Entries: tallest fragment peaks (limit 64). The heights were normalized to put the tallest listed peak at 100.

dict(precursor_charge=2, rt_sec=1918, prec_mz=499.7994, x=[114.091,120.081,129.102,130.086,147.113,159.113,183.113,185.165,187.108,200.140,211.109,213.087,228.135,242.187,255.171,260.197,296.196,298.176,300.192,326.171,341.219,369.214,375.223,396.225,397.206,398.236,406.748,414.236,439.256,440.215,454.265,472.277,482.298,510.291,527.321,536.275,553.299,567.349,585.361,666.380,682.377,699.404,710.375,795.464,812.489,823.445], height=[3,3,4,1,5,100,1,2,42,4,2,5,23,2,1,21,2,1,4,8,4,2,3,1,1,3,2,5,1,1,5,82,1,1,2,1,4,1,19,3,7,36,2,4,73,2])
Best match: SVLNIPDLK (0.99)
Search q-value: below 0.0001
Species: Cellulophaga lytica
Peak identities:
129.102: y1-H2O+
130.086: y1-NH3+
147.113: y1+
159.113: a2+
187.108: b2+
200.140: int LN-CO
213.087: int PD
228.135: int LN
242.187: y2-H2O+
260.197: y2+
300.192: b3+
326.171: int IPD
341.219: int LNI
375.223: y3+
396.225: b4-H2O+
397.206: b4-NH3+
398.236: y7-NH3++
406.748: y7++
414.236: b4+
439.256: int IPDL
440.215: int NIPD
454.265: y4-H2O+
472.277: y4+
510.291: b5-NH3+
527.321: b5+
567.349: y5-H2O+
585.361: y5+
682.377: y6-NH3+
699.404: y6+
795.464: y7-NH3+
812.489: y7+

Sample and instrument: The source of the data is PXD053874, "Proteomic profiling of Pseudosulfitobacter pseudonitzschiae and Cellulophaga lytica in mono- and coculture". Organisms in this study: Cellulophaga lytica and Pseudosulfitobacter pseudonitzschiae. The sample: material: cells from agar colonies; medium: RMAR agar (1.2% agar). Digestion protease: trypsin. Tandem mass spectra were obtained on Orbitrap Exploris 480 by means of HCD fragmentation.